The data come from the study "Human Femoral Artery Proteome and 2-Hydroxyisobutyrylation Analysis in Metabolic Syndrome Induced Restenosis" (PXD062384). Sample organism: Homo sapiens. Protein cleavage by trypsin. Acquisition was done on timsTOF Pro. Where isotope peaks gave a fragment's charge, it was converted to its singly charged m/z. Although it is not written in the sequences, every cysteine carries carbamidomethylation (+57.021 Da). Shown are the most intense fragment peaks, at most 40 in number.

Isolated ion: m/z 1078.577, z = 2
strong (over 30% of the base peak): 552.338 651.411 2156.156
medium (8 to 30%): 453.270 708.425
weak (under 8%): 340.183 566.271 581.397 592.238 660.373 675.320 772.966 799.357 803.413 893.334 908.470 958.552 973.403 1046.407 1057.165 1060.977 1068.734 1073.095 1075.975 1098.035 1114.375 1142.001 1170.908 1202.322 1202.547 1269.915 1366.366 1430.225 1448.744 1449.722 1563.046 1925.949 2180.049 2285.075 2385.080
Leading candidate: IEIPVHYAGQFKLLEQDR - about even, 45% / FIYVDVLPEEAVGHARPSR isolated at M+1 - less likely, 15%
Precursor neutral mass: 2155.139 Da
Fragment ions (top candidate): b_4 453.27, b_5 552.34, y_12-H2O 1449.72, prec 2156.16